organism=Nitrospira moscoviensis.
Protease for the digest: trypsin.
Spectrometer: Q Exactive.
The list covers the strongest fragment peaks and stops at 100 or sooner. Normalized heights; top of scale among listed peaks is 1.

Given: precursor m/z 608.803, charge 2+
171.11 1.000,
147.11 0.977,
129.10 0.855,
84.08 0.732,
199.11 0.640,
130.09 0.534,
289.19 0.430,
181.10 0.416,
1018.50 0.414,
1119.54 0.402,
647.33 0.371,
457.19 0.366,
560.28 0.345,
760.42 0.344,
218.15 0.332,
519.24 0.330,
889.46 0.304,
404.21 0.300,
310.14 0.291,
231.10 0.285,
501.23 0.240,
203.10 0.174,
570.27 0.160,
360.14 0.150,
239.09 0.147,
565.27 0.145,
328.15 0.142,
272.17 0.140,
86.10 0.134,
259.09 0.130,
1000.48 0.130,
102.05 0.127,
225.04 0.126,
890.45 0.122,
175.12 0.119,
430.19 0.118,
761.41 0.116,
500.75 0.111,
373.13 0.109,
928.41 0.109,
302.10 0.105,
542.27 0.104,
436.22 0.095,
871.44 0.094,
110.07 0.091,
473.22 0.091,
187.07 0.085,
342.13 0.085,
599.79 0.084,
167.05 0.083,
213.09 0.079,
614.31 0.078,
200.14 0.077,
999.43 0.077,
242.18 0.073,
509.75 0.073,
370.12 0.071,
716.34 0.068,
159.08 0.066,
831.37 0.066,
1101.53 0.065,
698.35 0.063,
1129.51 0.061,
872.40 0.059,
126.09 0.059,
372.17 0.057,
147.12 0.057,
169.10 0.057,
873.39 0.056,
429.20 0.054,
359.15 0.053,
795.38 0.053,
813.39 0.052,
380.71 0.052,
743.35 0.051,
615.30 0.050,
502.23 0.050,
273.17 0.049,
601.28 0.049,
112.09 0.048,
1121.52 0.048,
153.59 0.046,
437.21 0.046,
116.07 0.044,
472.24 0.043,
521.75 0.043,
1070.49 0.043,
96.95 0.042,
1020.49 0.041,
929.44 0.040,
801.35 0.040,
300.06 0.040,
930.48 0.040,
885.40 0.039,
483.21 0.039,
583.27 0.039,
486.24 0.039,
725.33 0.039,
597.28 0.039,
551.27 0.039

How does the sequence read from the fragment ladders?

Neutral precursor mass: 1215.591 Da, from m/z 608.803 at charge 2+.

y ladder as read from the C-terminus, with water plus a proton (19.018) as the base:
y1 147.11: +128.09 = K
y2 218.15: +71.04 = A
y3 289.19: +71.04 = A
y4 404.21: +115.02 = D
y5 519.24: +115.03 = D
y6 647.33: +128.09 = K
y7 760.42: +113.09 = L/I
y8 889.46: +129.04 = E
y9 1018.50: +129.04 = E
y10 1119.54: +101.04 = T
MH+ exceeds the last y ion by 97.06, corresponding to P

The b ions, taken from the N-terminus, build up from a proton (1.007):
b2 199.11: +198.10 = possibly P + T (order not shown)
b3 328.15: +129.04 = E
b4 457.19: +129.04 = E
b5 570.27: +113.08 = L/I
b7 813.39: +243.12 = possibly D + K, or G + W, or R + S (order not shown)
b8 928.41: +115.02 = D
b10 1070.49: +142.08 = a mass that would fit A + A
Mass difference, last b ion to MH+ minus H2O: 128.10 = K

Result: PTEELKDDAAK, 1215.598 Da (calculated). The mass differences alone cannot distinguish L from I.

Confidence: secure, 99%
What each peak is: [(84.08, "imm. K-17"), (86.10, "imm. L/I"), (102.05, "imm. E"), (129.10, "y1-18"), (130.09, "y1-17"), (147.11, "y1"), (159.08, "internal DA-28"), (171.11, "a2"), (181.10, "b2-18"), (187.07, "internal DA"), (199.11, "b2"), (200.14, "y2-18"), (203.10, "internal TE-28"), (213.09, "internal TE-18"), (218.15, "y2"), (231.10, "internal TE"), (242.18, "internal LK"), (259.09, "internal EE"), (289.19, "y3"), (302.10, "internal DDA"), (310.14, "b3-18"), (328.15, "b3"), (342.13, "internal TEE-18"), (359.15, "internal KDD"), (360.14, "internal TEE"), (372.17, "internal EEL"), (373.13, "internal DDAA"), (380.71, "y7^2"), (404.21, "y4"), (429.20, "a4"), (430.19, "internal KDDA"), (436.22, "y8-18^2"), (457.19, "b4"), (472.24, "internal LKDD"), (473.22, "internal TEEL"), (500.75, "y9-18^2"), (501.23, "y5-18"), (509.75, "y9^2"), (519.24, "y5"), (542.27, "a5"), (551.27, "y10-18^2"), (560.28, "y10^2"), (570.27, "b5"), (599.79, "precursor-18^2"), (647.33, "y6"), (760.42, "y7"), (795.38, "b7-18"), (813.39, "b7"), (871.44, "y8-18"), (889.46, "y8"), (928.41, "b8"), (1018.50, "y9"), (1070.49, "b10"), (1101.53, "y10-18"), (1119.54, "y10")]